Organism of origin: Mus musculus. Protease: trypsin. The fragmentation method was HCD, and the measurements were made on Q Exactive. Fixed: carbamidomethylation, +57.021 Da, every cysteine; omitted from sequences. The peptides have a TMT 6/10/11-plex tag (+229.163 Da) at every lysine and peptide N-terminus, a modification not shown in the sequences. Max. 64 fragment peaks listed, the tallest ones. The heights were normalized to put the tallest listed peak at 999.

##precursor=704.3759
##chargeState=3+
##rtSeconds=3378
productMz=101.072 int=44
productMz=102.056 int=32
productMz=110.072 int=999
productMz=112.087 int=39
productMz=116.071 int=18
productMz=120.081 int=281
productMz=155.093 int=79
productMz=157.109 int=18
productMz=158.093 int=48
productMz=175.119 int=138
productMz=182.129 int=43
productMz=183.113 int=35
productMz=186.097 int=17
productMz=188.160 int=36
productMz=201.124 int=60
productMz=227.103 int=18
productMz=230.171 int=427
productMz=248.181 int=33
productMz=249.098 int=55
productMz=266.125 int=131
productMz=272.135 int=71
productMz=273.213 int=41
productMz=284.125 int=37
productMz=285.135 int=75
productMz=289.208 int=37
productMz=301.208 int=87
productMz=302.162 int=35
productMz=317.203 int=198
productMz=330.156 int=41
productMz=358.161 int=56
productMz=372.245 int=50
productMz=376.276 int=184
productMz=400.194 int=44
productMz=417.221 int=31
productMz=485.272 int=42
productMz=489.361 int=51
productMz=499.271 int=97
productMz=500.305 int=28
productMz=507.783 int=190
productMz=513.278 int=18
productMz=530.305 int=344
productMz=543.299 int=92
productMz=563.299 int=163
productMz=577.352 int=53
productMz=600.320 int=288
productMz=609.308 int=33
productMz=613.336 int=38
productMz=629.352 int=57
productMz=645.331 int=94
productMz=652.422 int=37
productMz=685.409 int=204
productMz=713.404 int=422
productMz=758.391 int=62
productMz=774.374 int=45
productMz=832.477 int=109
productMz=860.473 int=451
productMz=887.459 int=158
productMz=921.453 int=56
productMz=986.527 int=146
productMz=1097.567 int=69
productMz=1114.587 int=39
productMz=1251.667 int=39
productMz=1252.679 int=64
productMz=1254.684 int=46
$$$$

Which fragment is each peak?
mz,ion
175.119,y1 +R
417.221,y3 +QN
530.305,y4 +I
645.331,y5 +D
774.374,y6 +E
887.459,y7 +L
986.527,y8 +V
1114.587,y9 +Q
317.203,b1 +S
543.299,b3 +PE
600.320,b4 +G
713.404,b5 +L
860.473,b6 +F
499.271,b7^2 +H
563.299,b8^2 +Q
157.109,y1-18
158.093,y1-17
272.135,y2-17
400.194,y3-17
513.278,y4-17
1097.567,y9-17
289.208,a1
685.409,a5
832.477,a6
227.103,PE internal
266.125,HQ internal
284.125,PEG internal
285.135,FH internal
358.161,LED internal
101.072,immonium Q
102.056,immonium E
110.072,immonium H
112.087,immonium R-17
120.081,immonium F
230.171,whole tag

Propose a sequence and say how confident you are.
{"SPEGLFHQVLEDIQNR": 0.99}

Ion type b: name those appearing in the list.
b1, b3, b4, b5, b6, b7 and b8.

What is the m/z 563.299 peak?
The signal at m/z 563.299 is annotated b8^2: the first 8 residues (SPEGLFHQ), charge 2+.

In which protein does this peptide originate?
Nicotinamide riboside kinase 2 (Nmrk2, Q9D7C9), residues 175 to 190.